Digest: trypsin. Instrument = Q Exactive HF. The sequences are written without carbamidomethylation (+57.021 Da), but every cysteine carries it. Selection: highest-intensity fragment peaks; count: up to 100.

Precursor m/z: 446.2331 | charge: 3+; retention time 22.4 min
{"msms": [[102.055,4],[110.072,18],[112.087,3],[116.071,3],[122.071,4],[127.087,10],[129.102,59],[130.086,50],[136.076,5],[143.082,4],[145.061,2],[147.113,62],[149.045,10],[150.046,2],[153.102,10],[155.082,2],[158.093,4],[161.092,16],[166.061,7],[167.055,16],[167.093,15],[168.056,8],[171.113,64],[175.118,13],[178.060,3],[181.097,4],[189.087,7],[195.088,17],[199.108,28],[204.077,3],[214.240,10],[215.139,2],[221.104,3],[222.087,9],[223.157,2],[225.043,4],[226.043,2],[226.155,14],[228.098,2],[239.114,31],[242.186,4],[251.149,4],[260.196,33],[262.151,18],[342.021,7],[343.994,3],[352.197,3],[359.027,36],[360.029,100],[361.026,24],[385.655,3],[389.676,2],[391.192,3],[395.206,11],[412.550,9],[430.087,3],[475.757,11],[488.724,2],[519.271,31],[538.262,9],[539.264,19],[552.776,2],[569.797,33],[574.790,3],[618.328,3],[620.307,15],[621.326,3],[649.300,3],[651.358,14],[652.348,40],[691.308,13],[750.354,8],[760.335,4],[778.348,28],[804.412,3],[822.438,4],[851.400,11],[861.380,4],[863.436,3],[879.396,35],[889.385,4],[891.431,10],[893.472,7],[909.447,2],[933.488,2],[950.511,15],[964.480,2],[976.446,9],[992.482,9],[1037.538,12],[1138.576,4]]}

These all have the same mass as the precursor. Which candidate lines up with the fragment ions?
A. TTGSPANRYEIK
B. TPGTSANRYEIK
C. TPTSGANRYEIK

Answer: C

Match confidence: 99%
Identified fragments: a(2) 171.113, y(1) 147.113, y(1)-H2O 129.102, y(1)-NH3 130.086, y(2) 260.196, y(10)^2 569.797, y(9)^2 519.271, b(2) 199.108, y(8) 950.511, y(9) 1037.538, y(8)^2 475.757, y(11)^3 412.550, imm Y 136.076, y(6) 822.438, b(2)-H2O 181.097, y(10) 1138.576, y(2)-H2O 242.186, imm E 102.055, y(11)^2 618.328, imm R-NH3 112.087, y(8)-NH3 933.488